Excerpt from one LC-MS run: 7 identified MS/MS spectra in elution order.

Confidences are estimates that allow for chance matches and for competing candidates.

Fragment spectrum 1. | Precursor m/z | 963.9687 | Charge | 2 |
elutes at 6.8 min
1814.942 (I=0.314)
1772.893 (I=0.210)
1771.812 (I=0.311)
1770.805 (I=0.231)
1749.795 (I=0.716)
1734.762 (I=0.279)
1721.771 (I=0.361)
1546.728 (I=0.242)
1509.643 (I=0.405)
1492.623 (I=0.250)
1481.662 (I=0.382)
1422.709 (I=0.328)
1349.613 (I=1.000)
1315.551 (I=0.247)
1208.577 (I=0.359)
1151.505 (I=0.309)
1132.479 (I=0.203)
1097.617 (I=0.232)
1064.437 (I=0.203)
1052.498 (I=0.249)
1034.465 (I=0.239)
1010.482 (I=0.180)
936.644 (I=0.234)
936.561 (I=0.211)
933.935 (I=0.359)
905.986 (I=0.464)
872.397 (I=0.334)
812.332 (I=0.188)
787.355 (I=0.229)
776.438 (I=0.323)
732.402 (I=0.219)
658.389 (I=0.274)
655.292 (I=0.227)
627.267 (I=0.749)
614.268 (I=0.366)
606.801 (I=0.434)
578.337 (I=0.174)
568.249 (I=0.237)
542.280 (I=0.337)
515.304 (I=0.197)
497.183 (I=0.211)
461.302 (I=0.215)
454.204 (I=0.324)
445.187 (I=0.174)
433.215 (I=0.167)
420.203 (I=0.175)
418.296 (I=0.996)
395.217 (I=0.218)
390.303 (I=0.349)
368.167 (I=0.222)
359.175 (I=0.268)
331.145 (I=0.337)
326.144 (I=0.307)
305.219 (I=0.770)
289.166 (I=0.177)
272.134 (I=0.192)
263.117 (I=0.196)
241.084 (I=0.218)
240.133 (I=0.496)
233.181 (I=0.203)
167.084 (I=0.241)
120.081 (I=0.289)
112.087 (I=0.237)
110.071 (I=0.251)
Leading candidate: (+304.21)-IC(+57.02)PTPNNQFMMGGR
Match confidence: 90%
Modified residues: a TMTpro tag on the N-terminus and carbamidomethylation on C2 | Molecular formula: C75[13C]7H132N22[15N]2O23S3 | Order taken from the database: P3-T4, P5-M10, G12-R14
Interpreted peaks: 112.087 = immonium R-NH3; 120.081 = immonium F; 272.134 = y3-NH3+; 289.166 = y3+; 326.144 = int(PNN); 390.303 = a1+; 418.296 = b1+; 420.203 = y4+; 454.204 = int(PNNQ); 578.337 = b2+; 776.438 = b4+; 1151.505 = y10+; 1349.613 = y12+; 1492.623 = y13-NH3+; 1509.643 = y13+

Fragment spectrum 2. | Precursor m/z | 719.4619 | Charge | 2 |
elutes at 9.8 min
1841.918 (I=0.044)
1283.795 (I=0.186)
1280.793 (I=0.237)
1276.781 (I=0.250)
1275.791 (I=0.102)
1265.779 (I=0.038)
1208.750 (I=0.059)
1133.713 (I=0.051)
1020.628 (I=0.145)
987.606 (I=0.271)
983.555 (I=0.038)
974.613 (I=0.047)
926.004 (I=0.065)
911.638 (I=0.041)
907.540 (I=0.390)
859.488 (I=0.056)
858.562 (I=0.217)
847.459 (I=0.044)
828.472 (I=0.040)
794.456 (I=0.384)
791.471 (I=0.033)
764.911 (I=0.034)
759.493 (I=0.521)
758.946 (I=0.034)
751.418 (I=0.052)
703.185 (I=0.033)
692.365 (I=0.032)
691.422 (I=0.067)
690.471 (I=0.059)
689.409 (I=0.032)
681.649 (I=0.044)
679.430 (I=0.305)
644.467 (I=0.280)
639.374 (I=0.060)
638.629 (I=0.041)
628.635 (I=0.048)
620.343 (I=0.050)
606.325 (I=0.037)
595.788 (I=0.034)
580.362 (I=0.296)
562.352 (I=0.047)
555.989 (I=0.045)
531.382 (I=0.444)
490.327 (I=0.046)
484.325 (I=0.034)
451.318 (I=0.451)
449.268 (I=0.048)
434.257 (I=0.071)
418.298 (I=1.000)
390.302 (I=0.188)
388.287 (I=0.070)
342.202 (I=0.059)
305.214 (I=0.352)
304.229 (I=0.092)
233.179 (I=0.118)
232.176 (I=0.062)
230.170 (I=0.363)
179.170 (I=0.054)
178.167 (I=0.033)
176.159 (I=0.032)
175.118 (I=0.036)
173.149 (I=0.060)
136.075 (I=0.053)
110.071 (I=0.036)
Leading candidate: (+304.21)-LILDVEK(+304.21)
Match confidence: 98%
Modified residues: a TMTpro tag on the N-terminus and a TMTpro tag on K7 | Molecular formula: C54[13C]14H118N10[15N]4O18 | Order taken from the database: none
Interpreted peaks: 305.214 = intact tag; 342.202 = int(ILD); 390.302 = a1+; 418.298 = b1+; 451.318 = y1+; 531.382 = b2+; 562.352 = y2-H2O+; 580.362 = y2+; 644.467 = b3+; 679.430 = y3+; 759.493 = b4+; 794.456 = y4+; 858.562 = b5+; 907.540 = y5+; 987.606 = b6+; 1020.628 = y6+

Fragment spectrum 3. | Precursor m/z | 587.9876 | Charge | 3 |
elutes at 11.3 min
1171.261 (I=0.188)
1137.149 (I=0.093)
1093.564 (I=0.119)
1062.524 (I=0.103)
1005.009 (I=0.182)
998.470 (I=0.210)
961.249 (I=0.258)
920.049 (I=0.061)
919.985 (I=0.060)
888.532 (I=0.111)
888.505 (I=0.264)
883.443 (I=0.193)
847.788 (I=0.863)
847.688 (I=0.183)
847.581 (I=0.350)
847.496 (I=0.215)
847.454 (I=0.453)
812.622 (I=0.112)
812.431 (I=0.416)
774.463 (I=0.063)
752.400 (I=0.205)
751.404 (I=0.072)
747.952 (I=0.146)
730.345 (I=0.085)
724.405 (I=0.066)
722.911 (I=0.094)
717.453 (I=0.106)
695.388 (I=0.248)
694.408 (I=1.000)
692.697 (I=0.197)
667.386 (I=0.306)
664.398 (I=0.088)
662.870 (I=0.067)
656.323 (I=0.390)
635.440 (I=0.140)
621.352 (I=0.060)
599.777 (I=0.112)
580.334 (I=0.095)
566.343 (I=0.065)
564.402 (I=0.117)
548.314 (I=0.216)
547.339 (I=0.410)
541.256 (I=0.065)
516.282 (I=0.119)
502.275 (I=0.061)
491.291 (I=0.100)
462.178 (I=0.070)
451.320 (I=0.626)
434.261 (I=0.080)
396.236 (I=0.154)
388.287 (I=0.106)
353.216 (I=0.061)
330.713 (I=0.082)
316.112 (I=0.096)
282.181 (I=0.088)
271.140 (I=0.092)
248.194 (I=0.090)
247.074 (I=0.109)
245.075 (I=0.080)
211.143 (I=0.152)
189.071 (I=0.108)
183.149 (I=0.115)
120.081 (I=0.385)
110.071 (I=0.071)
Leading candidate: (+304.21)-WGFGMDEALK(+304.21)
Match confidence: 99%
Modified residues: a TMTpro tag on the N-terminus and a TMTpro tag on K10 | Molecular formula: C69[13C]14H126N14[15N]4O21S | Order taken from the database: none
Interpreted peaks: 120.081 = immonium F; 316.112 = int(DEA); 451.320 = y1+; 491.291 = b1+; 548.314 = b2+; 564.402 = y2+; 635.440 = y3+; 667.386 = a3+; 695.388 = b3+; 724.405 = a4+; 752.400 = b4+; 883.443 = b5+; 998.470 = b6+

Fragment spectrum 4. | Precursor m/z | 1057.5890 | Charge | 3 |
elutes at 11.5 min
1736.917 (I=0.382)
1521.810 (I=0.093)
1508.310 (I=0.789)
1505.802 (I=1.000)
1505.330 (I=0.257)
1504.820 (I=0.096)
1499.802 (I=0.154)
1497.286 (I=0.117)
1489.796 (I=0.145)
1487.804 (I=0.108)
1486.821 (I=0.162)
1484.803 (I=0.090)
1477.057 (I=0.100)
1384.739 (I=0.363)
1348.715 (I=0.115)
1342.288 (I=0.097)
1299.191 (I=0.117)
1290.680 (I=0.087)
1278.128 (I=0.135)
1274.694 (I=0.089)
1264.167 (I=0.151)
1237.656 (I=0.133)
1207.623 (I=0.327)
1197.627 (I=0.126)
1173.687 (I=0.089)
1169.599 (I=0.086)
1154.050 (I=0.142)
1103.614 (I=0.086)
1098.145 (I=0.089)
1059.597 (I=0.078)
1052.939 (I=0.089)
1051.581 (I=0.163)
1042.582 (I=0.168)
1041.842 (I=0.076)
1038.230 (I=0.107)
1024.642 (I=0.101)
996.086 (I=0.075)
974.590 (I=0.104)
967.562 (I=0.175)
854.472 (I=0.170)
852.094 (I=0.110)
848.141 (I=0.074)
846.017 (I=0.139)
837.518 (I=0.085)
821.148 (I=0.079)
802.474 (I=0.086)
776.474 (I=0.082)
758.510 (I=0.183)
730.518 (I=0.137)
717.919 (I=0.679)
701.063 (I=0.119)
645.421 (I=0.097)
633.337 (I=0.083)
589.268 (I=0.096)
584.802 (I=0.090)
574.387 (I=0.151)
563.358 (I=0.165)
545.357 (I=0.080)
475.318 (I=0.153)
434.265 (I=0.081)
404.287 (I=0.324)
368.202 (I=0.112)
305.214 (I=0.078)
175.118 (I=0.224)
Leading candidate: (+304.21)-VAVAIPNRPPDAVLTDTTSLNQAALYR
Match confidence: 90%
Modified residues: a TMTpro tag on the N-terminus | Molecular formula: C134[13C]7H233N37[15N]2O43 | Order taken from the database: P6-R8, P9-D11, A12-D16, T17-Y26
Interpreted peaks: 175.118 = y1+; 305.214 = intact tag; 368.202 = int(PNR); 404.287 = b1+; 475.318 = b2+; 563.358 = b8++; 574.387 = b3+; 645.421 = b4+; 717.919 = b11++; 730.518 = a5+; 758.510 = b5+; 967.562 = b16++; 1051.581 = prec-H2O+++; 1059.597 = b18-H2O++; 1103.614 = b19-NH3++; 1237.656 = y11+; 1290.680 = y24-NH3++; 1299.191 = y24++; 1348.715 = y25++; 1489.796 = b26-H2O++; 1736.917 = y16+

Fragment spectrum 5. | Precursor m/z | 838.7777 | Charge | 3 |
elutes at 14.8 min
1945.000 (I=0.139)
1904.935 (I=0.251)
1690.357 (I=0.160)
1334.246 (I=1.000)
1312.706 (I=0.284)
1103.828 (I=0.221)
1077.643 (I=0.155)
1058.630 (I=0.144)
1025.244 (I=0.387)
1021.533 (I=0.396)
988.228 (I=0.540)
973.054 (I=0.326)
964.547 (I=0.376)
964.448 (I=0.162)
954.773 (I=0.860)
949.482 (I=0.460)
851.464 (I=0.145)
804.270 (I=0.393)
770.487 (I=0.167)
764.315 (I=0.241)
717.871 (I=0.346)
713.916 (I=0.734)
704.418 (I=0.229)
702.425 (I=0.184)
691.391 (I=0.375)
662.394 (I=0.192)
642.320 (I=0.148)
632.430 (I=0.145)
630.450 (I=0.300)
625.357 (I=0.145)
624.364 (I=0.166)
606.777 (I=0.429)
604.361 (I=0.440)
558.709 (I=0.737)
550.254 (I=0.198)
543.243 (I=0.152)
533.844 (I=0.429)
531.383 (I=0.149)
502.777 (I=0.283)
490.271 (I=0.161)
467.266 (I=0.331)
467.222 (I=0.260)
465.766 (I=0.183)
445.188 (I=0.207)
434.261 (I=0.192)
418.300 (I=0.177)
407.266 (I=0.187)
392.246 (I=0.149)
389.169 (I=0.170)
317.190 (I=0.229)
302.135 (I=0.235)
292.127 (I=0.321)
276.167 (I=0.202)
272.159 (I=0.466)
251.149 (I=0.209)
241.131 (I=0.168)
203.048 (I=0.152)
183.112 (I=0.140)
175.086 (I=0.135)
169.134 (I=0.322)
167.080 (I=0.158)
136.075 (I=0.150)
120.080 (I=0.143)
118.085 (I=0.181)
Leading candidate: (+304.21)-IADSIGC(+57.02)STNNILFLTDVTR
Match confidence: 90%
Modified residues: a TMTpro tag on the N-terminus and carbamidomethylation on C7 | Molecular formula: C102[13C]7H181N27[15N]2O36S | Order taken from the database: A2-D3, I5-C7, S8-N11, F14-V18, T19-R20
Interpreted peaks: 120.080 = immonium F; 276.167 = y2+; 418.300 = b1+; 604.361 = b3+; 691.391 = b4+; 851.464 = y7+; 964.547 = y8+; 1021.533 = b7+; 1077.643 = y9+

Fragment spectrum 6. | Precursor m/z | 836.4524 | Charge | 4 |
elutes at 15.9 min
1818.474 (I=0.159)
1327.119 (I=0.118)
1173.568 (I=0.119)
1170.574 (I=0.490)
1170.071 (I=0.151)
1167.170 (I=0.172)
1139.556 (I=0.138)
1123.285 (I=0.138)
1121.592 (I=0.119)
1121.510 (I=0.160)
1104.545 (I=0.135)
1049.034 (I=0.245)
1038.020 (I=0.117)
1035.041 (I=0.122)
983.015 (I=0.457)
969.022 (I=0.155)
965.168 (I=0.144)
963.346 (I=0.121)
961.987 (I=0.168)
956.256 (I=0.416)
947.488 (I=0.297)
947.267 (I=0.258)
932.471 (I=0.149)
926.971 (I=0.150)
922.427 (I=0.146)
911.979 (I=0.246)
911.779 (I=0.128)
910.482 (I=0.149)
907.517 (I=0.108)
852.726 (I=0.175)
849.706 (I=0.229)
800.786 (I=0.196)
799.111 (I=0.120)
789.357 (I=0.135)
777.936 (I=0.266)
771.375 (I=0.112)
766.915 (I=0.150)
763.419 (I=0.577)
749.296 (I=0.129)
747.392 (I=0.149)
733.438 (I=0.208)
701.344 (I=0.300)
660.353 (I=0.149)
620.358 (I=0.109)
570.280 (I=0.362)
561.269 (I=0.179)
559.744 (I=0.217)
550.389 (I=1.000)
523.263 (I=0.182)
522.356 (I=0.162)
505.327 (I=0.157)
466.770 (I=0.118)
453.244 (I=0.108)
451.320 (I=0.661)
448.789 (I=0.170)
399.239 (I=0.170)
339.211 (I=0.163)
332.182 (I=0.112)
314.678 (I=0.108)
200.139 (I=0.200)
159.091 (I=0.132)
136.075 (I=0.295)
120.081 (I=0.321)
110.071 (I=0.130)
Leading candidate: (+304.21)-SLEEFNDVYLVTHLMGADLNNIVK(+304.21)
Match confidence: 90%
Modified residues: a TMTpro tag on the N-terminus and a TMTpro tag on K24 | Molecular formula: C138[13C]14H242N32[15N]4O45S | Order taken from the database: S1-L2, N6-D7, V8-L14, M15-D18, L19-I22
Interpreted peaks: 110.071 = immonium H; 120.081 = immonium F; 136.075 = immonium Y; 451.320 = y1+; 505.327 = b2+; 550.389 = y2+; 763.419 = b4+; 910.482 = b5+; 983.015 = b14++; 1139.556 = b7+; 1170.071 = b18++

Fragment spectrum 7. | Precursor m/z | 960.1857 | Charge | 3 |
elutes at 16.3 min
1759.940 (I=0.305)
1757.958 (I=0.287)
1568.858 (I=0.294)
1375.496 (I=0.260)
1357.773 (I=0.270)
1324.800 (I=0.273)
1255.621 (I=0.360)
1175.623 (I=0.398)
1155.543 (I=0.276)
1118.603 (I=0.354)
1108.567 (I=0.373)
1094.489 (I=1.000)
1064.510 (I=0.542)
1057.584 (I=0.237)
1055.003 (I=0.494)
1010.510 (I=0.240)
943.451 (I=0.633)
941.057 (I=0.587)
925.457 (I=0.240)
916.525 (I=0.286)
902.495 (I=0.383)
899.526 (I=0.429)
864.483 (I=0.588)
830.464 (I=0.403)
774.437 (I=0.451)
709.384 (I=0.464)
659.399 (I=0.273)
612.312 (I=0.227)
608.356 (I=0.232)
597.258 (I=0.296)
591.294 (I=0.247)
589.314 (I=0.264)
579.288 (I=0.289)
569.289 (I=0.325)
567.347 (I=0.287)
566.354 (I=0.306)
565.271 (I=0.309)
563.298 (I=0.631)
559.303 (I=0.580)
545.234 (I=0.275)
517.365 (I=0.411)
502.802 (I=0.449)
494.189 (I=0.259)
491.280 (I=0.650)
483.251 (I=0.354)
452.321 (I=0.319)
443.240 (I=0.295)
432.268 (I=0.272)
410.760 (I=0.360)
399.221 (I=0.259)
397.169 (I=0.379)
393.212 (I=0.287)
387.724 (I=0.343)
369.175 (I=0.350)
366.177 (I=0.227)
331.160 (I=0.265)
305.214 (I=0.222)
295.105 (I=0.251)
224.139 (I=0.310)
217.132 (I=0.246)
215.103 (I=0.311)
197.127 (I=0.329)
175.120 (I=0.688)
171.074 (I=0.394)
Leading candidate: (+304.21)-ADGYVDNLAEAVDLLLQHADK(+304.21)
Match confidence: 90%
Modified residues: a TMTpro tag on the N-terminus and a TMTpro tag on K21 | Molecular formula: C115[13C]14H206N28[15N]4O41 | Order taken from the database: A1-D2, G3-D6, N7-L16, H18-A19, D20-K21
Interpreted peaks: 305.214 = intact tag; 387.724 = y4++; 443.240 = y5-NH3++; 491.280 = b2+; 566.354 = y2+; 774.437 = y4+; 902.495 = y5+; 925.457 = b6+

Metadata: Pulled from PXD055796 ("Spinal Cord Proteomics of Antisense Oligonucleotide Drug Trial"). Sample from Homo sapiens. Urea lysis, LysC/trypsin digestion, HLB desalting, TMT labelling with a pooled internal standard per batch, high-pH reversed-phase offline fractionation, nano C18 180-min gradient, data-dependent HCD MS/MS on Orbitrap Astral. The sample: run type: fraction series; material: spinal cord tissue; extract: high-pH reversed-phase peptide fraction; fraction: 06. Proteins were cut into peptides with trypsin. Peptides were fragmented with HCD and the spectra were recorded on Orbitrap Astral.